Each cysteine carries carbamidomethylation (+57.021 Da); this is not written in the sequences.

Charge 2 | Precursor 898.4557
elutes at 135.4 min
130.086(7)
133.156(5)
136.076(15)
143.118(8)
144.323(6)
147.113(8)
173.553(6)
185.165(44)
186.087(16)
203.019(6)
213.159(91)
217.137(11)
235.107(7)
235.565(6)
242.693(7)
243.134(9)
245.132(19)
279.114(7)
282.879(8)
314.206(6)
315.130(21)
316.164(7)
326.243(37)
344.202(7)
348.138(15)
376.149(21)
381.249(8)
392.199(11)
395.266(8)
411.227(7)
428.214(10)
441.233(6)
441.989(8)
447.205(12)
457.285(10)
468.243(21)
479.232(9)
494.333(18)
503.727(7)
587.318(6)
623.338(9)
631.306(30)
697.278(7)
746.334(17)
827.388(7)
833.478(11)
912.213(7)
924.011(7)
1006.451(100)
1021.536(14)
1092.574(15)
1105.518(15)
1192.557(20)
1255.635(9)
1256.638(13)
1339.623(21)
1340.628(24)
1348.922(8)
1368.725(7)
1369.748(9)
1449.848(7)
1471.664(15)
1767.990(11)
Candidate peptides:
* LVIMFSVPYDYGTYK | confident, 99%
Mods: none; Chemical formula: C87H126N16O23S; Mass error: +3.7 ppm; Bond coverage: 11 of 14; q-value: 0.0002; Precursor neutral mass: 1794.897 Da; Residues the ladder does not order: L1-V2, P8-Y9, T13-Y14
Explained peaks:
130.086(7) "y1-NH3"
133.156(5) "?"
136.076(15) "Y immonium"
143.118(8) "?"
144.323(6) "?"
147.113(8) "y1"
173.553(6) "?"
185.165(44) "a2"
186.087(16) "?"
203.019(6) "?"
213.159(91) "b2"
217.137(11) "int. IM-CO"
235.107(7) "int. FS"
235.565(6) "?"
242.693(7) "?"
243.134(9) "?"
245.132(19) "int. IM"
279.114(7) "int. MF"
282.879(8) "?"
314.206(6) "?"
315.130(21) "?"
316.164(7) "?"
326.243(37) "b3"
344.202(7) "int. VIM"
348.138(15) "?"
376.149(21) "int. PYD"
381.249(8) "?"
392.199(11) "int. IMF"
395.266(8) "?"
411.227(7) "y3"
428.214(10) "?"
441.233(6) "?"
441.989(8) "?"
447.205(12) "?"
457.285(10) "b4"
468.243(21) "y4"
479.232(9) "int. IMFS"
494.333(18) "?"
503.727(7) "y8²⁺"
587.318(6) "?"
623.338(9) "?"
631.306(30) "y5"
697.278(7) "int. PYDYGT"
746.334(17) "y6"
827.388(7) "?"
833.478(11) "?"
912.213(7) "?"
924.011(7) "?"
1006.451(100) "y8"
1021.536(14) "?"
1092.574(15) "?"
1105.518(15) "y9"
1192.557(20) "y10"
1255.635(9) "?"
1256.638(13) "?"
1339.623(21) "y11"
1340.628(24) "y11 M+1"
1348.922(8) "?"
1368.725(7) "?"
1369.748(9) "?"
1449.848(7) "?"
1471.664(15) "?"
1767.990(11) "?"

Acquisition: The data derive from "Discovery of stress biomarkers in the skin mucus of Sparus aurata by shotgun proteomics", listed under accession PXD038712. Sample species: Sparus aurata. Conditions of this sample: material: skin mucus; treatment: hypoxia. The enzyme used for digestion was trypsin. Acquisition instrument: Q Exactive.